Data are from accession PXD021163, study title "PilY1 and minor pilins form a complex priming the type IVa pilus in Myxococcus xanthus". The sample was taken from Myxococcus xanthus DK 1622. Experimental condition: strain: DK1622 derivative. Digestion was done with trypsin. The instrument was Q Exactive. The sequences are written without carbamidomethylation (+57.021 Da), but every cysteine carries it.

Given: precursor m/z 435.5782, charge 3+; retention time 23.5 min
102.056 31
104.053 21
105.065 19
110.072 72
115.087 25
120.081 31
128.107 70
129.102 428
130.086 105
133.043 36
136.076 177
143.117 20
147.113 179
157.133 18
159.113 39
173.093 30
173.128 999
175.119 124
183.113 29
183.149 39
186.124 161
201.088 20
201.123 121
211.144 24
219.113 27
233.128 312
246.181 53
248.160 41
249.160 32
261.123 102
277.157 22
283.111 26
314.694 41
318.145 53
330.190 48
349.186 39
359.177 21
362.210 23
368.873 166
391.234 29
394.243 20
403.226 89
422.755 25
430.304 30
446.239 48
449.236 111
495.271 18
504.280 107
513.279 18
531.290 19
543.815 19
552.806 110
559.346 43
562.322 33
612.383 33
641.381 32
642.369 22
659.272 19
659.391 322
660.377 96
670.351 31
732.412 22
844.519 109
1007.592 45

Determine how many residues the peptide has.
The peptide is 12 residues long.

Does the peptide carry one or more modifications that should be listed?
No modification to report.

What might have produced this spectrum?
* SIPYGKPISNTK	secure

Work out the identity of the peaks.
129.102 -> y1-H2O, 130.086 -> y1-NH3, 136.076 -> immonium Y, 147.113 -> y1, 173.093 -> y3-NH3²⁺, 173.128 -> a2, 183.113 -> b2-H2O, 183.149 -> internal IP-CO, 186.124 -> internal GK, 201.123 -> b2, 211.144 -> internal IP, 233.128 -> internal PY-CO, 248.160 -> y2, 261.123 -> internal PY, 318.145 -> internal PYG, 330.190 -> y6²⁺, 349.186 -> internal YGK, 368.873 -> y10³⁺, 446.239 -> internal PYGK, 449.236 -> y4, 495.271 -> y9-H2O²⁺, 504.280 -> y9²⁺, 552.806 -> y10²⁺, 562.322 -> y5